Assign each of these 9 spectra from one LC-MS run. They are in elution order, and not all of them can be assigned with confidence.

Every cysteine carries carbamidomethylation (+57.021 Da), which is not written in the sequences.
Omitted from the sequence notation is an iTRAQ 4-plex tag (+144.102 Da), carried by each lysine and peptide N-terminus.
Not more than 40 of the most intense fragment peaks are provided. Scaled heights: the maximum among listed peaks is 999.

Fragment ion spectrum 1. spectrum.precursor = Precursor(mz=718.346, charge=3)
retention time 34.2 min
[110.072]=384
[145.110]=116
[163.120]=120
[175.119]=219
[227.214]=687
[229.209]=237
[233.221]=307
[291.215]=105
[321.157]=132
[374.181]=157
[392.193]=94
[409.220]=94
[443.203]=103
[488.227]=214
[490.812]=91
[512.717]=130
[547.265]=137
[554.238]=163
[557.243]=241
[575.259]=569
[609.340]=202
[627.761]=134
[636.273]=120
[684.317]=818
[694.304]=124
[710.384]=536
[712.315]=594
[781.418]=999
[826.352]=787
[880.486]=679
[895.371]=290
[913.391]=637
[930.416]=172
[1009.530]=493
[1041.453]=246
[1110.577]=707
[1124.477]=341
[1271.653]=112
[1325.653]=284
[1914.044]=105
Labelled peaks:
110.07: Imm-H
145.11: tag ion
175.12: y1
321.16: y2-NH3
374.18: b2
392.19: y3-NH3
409.22: y3
488.23: b3
512.72: b8-NH3++
557.24: b4-H2O
575.26: b4
609.34: y5
627.76: b10-NH3++
636.27: b10++
684.32: a5
694.30: b5-H2O
710.38: y6
712.32: b5
781.42: y7
826.35: b6
880.49: y8
895.37: b7-H2O
913.39: b7
1009.53: y9
1041.45: b8
1110.58: y10
1124.48: b9-H2O
1325.65: y12
Top hit: NDNSHNSQTEVATTVAYR via the M+2 peak
Certainty: secure

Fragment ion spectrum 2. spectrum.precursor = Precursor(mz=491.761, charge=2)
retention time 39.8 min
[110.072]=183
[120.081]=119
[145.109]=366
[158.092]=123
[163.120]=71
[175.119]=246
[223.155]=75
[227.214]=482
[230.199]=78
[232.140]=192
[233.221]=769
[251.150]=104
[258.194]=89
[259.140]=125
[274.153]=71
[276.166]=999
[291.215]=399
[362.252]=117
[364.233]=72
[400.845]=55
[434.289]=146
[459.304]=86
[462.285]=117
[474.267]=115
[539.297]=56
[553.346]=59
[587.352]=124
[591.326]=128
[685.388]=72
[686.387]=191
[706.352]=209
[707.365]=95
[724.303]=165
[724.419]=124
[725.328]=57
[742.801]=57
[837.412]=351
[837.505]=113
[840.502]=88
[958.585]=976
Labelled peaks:
120.08: Imm-F
145.11: tag ion
158.09: y1-NH3
175.12: y1
230.20: a1
258.19: b1
259.14: y2-NH3
276.17: y2
434.29: a3
462.29: b3
591.33: b4
706.35: b5
Top hit: LGFEDTR via the M+1 peak
Certainty: secure

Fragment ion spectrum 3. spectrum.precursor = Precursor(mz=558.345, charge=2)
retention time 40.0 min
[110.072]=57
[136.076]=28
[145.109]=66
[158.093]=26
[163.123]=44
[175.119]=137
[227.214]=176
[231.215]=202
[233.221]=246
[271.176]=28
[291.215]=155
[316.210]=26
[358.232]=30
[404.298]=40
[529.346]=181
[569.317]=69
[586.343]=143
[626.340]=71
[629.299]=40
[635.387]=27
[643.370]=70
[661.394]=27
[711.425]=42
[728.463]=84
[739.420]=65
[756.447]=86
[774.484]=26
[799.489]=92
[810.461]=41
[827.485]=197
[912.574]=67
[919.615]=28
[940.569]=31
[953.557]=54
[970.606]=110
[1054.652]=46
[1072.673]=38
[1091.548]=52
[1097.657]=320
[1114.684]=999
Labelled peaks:
145.11: tag ion
158.09: y1-NH3
175.12: y1
271.18: y2-NH3
358.23: b2
529.35: y5
569.32: b4-NH3
586.34: b4
626.34: b5-NH3
643.37: b5
739.42: b6-NH3
756.45: b6
799.49: a7
810.46: b7-NH3
827.49: b7
912.57: a8
940.57: b8
1114.68: prec
Top hit: GRLDGLAIR via the M+1 peak
Certainty: secure

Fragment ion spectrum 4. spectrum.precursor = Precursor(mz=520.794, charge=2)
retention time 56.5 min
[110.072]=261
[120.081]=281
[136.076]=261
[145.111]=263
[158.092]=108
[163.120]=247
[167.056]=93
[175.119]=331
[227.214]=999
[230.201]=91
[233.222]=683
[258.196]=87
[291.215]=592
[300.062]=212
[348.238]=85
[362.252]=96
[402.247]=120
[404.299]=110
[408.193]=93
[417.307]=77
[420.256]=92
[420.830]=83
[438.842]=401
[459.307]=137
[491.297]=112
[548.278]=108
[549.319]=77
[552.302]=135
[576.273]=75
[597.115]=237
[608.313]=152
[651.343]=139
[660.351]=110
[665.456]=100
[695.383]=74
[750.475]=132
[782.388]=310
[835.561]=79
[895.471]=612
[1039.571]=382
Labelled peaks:
136.08: Imm-Y
145.11: tag ion
158.09: y1-NH3
175.12: y1
230.20: a1
258.20: b1
552.30: b3
651.34: y5
782.39: y6
1039.57: prec
Top hit: LMYLAER via the M+1 peak
Certainty: secure

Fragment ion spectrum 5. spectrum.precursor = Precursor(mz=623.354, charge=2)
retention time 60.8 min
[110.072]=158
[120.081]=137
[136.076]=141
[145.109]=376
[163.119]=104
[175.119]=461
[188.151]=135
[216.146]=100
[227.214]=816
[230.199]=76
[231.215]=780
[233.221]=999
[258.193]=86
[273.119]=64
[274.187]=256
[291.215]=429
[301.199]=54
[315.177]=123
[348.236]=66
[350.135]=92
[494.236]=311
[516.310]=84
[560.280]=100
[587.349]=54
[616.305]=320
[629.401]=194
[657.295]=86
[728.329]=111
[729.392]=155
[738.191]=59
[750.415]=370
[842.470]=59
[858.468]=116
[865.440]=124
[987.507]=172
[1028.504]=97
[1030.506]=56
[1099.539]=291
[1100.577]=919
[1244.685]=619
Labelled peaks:
145.11: tag ion
175.12: y1
230.20: a1
258.19: b1
274.19: y2
516.31: y4
616.31: b4
629.40: y5
729.39: b5
842.47: b6
858.47: y7
987.51: y8
Top hit: LENDLIEVR via the M+1 peak
Certainty: secure

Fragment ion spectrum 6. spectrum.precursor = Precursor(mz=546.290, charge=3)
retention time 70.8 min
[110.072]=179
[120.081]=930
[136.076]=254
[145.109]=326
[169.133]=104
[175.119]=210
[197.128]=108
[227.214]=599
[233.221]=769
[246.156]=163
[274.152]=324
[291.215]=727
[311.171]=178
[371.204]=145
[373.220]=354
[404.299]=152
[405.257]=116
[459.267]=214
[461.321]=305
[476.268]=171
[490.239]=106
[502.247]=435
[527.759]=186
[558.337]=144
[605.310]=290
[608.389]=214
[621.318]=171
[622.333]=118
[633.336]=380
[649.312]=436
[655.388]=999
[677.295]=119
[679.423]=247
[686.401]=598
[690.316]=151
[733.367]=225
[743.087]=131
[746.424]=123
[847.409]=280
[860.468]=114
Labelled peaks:
120.08: Imm-F
145.11: tag ion
175.12: y1
246.16: y2
274.15: b1
311.17: int PVN
371.20: b2
459.27: y4
502.25: b3
558.34: y5
621.32: a4
649.31: b4
655.39: y6
Top hit: EPMFFGQPVNVAR via the M+1 peak
Certainty: secure

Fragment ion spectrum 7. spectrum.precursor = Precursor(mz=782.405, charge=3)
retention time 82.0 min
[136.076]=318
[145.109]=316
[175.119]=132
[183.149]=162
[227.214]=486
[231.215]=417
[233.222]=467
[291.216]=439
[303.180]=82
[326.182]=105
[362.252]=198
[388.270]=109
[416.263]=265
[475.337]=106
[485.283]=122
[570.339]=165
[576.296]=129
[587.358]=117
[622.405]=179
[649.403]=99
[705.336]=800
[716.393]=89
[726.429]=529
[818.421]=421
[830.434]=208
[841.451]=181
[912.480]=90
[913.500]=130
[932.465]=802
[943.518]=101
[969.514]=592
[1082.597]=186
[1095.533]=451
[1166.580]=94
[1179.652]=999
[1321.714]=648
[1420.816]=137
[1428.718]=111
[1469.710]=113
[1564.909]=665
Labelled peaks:
136.08: Imm-Y
145.11: tag ion
175.12: y1
303.18: b2
326.18: y3-NH3
388.27: a3
416.26: b3
570.34: y5
576.30: b4
705.34: b5
726.43: y7
818.42: b6
841.45: y8
912.48: y9
932.47: b7
969.51: y10
1082.60: y11
1095.53: b8
1166.58: b9
1179.65: y12
Top hit: SALCELNYAPLGADGVINPAR
Certainty: secure

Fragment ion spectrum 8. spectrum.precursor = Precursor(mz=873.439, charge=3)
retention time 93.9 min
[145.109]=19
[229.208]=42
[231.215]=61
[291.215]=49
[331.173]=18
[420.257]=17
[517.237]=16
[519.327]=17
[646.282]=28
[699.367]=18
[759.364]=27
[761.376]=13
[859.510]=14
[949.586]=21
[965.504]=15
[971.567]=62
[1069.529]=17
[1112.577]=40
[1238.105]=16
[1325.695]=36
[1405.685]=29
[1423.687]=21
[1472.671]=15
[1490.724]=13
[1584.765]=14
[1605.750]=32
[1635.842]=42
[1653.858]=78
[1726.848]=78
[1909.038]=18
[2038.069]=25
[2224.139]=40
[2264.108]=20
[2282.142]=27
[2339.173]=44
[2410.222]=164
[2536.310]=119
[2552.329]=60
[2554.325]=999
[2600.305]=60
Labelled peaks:
145.11: tag ion
291.22: y1
331.17: b2
420.26: y2
517.24: b4
519.33: y3
646.28: b5
759.36: b6
949.59: y7
1605.75: b13-CH4SO
2264.11: b19-CH4SO
2339.17: y19-CH4SO
Top hit: ADGEELLVM(ox)REEDIFGIVEK with a sodium ion in place of a proton (+21.982 Da) (unlocalised)
Certainty: uncertain

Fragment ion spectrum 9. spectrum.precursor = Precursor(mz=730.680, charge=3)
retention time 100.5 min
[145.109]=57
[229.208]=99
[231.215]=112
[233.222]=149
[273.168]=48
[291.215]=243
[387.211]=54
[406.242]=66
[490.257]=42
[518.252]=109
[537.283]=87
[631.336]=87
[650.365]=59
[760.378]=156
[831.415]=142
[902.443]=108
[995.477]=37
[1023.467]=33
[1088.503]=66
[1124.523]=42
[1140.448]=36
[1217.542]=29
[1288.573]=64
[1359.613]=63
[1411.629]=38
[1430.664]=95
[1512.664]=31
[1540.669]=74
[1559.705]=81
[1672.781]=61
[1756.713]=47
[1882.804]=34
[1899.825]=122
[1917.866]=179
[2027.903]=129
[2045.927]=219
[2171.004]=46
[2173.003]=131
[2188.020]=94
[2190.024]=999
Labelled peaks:
145.11: tag ion
273.17: b1
291.22: y1
387.21: b2
406.24: y2
490.26: a3
518.25: b3
537.28: y3
631.34: b4
650.37: y4
760.38: b5
831.42: b6
995.48: y7
1124.52: b9
1217.54: y9
1288.57: y10
1359.61: y11
1411.63: b12
1430.66: y12
1512.66: a13
1540.67: b13
1559.71: y13
1672.78: y14
1882.80: b16-NH3
1899.83: b16
1917.87: y16
2190.02: prec
Top hit: QNMIEAAAEASEELMDK plus a sodium ion in place of a proton (+21.982 Da), site not determined
Certainty: probable

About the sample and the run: The sample material stems from Neisseria gonorrhoeae. The digestion used trypsin. Which instrument? Q Exactive.